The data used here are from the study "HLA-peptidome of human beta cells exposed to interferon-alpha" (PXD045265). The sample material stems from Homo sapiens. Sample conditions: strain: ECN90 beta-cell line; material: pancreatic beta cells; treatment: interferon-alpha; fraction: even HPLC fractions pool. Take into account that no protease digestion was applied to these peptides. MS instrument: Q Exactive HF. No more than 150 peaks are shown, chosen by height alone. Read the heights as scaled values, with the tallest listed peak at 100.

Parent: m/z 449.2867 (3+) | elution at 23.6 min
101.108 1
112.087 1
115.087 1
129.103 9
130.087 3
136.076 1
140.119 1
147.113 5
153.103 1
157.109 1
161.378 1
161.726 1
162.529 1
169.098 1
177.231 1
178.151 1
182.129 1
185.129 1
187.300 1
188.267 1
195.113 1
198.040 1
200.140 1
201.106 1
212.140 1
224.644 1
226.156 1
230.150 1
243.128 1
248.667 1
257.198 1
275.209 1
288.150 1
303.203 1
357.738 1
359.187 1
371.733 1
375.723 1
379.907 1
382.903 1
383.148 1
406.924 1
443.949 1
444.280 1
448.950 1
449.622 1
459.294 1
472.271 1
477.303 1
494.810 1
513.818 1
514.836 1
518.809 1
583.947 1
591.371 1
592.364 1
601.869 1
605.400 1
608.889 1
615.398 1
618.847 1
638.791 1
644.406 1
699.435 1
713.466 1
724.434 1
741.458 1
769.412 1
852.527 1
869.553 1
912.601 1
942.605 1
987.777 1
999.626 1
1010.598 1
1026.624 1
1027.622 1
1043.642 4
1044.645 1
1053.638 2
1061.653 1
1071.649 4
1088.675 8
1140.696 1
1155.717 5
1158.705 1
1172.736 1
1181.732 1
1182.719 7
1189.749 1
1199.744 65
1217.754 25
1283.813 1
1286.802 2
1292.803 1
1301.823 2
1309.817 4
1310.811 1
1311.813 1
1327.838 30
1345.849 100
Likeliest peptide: RMALIRKTTKK
Estimated probability: 90%
Runners-up: none
Mods: none | Theoretical neutral mass: 1344.8388 Da | Mass error: -0.4 ppm | Intensity explained: 67% | Cleavages seen: 8 of 10 | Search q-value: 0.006 | Source protein: Transcription initiation factor TFIID subunit 12 (TAF12, Q16514) | Protein positions: 151-161 | Organism: Homo sapiens | Precursor neutral mass: 1344.838 Da | Residues the ladder does not order: I5-R6
Matched peaks:
parent 1345.849
b10 1199.744
y1-H2O 129.103
b10-NH3 1182.719
y1 147.113
b9 1071.649
y1-NH3 130.087
b9-H2O 1053.638
y10-NH3 1172.736
b6 741.458
b10-H2O^2+ 591.371
b10-H2O 1181.732
b4 472.271
y10 1189.749
b7 869.553
y4-H2O^2+ 230.150
y2 275.209
y4-H2O 459.294
y4 477.303
y2-H2O 257.198
y5 605.400
b6-NH3 724.434
b7-NH3 852.527
b3 359.187
immonium K 101.108
a6 713.466
y5^2+ 303.203
immonium R-NH3 112.087
b2 288.150